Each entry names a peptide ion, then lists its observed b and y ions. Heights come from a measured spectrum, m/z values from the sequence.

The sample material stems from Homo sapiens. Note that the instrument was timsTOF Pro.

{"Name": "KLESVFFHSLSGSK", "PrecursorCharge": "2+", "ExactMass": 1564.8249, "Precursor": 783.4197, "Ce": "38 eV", "data": {"234.145": [30, "y2"], "242.186": [25, "b2"], "291.166": [39, "y3"], "371.229": [67, "b3"], "378.198": [59, "y4"], "458.261": [18, "b4"], "491.282": [39, "y5"], "557.329": [73, "b5"], "578.314": [100, "y6"], "704.398": [39, "b6"], "715.373": [52, "y7"], "851.466": [33, "b7"], "862.442": [58, "y8"], "988.525": [31, "b8"], "1009.510": [42, "y9"], "1075.557": [46, "b9"], "1108.579": [52, "y10"], "1188.641": [25, "b10"], "1195.611": [38, "y11"], "1275.673": [31, "b11"], "1324.653": [9, "y12"], "1332.695": [15, "b12"], "1437.737": [7, "y13"]}}

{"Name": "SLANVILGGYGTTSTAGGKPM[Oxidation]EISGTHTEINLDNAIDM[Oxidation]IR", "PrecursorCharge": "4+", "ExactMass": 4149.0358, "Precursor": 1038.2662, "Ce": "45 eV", "data": {"386.203": [56, "b4"], "435.238": [83, "y3"], "485.272": [100, "b5"], "550.265": [79, "y4"], "598.356": [61, "b6"], "711.440": [44, "b7"], "835.912": [92, "y14++"], "848.429": [32, "y7"], "958.463": [72, "y17++"], "1190.583": [27, "y10"], "1322.639": [56, "y24++"], "1670.817": [31, "y14"]}}

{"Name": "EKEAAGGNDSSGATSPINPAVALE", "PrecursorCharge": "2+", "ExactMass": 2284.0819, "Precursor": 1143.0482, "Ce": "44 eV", "data": {"431.250": [71, "y4"], "458.225": [29, "b4"], "529.262": [60, "b5"], "586.283": [24, "b6"], "599.340": [100, "y6"], "643.305": [97, "b7"], "713.383": [51, "y7"], "757.348": [49, "b8"], "872.374": [10, "b9"], "923.520": [37, "y9"], "1111.599": [21, "y11"], "1275.545": [34, "b14"], "1362.577": [23, "b15"], "1572.714": [29, "b17"]}}

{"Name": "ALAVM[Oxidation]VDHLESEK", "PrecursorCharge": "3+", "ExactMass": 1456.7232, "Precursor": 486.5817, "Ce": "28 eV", "data": {"256.166": [23, "b3"], "276.155": [22, "y2"], "355.234": [27, "b4"], "363.187": [92, "y3"], "371.690": [33, "y6++"], "429.204": [31, "y7++"], "478.738": [27, "y8++"], "492.230": [38, "y4"], "548.279": [28, "b10++"], "552.255": [85, "y9++"], "601.790": [72, "y10++"], "605.314": [52, "y5"], "637.308": [51, "y11++"], "693.850": [6, "y12++"], "742.373": [72, "y6"], "857.400": [100, "y7"], "956.468": [58, "y8"], "1103.504": [16, "y9"], "1202.572": [6, "y10"]}}

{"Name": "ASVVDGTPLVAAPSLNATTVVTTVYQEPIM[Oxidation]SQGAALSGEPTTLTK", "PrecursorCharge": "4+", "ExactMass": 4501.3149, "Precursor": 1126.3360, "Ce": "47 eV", "data": {"248.160": [53, "y2"], "361.245": [65, "y3"], "472.240": [85, "b5"], "623.338": [69, "y13++"], "630.309": [100, "b7"], "660.393": [49, "y6"], "687.367": [38, "y14++"], "730.883": [64, "y15++"], "789.435": [63, "y7"], "804.401": [50, "y16++"], "840.446": [10, "b9"], "846.457": [40, "y8"], "909.469": [59, "y18++"], "933.489": [77, "y9"], "939.515": [37, "b10"], "973.991": [44, "y19++"], "1010.552": [56, "b11"], "1046.573": [56, "y10"], "1081.589": [19, "b12"], "1117.610": [24, "y11"], "1169.086": [28, "y22++"], "1188.647": [48, "y12"], "1245.668": [35, "y13"], "1607.795": [27, "y16"]}}

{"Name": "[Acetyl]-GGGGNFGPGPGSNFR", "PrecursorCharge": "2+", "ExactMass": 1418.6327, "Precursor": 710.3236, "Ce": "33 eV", "data": {"214.082": [24, "b3"], "271.104": [29, "b4"], "322.187": [16, "y2"], "385.147": [41, "b5"], "436.230": [60, "y3"], "523.262": [38, "y4"], "532.215": [40, "b6"], "580.284": [34, "y5"], "589.237": [14, "b7"], "677.337": [87, "y6"], "686.289": [20, "b8"], "734.358": [38, "y7"], "743.311": [22, "b9"], "831.411": [100, "y8"], "888.432": [57, "y9"], "1035.501": [24, "y10"], "1149.544": [6, "y11"], "1206.565": [16, "y12"], "1245.528": [4, "b14"]}}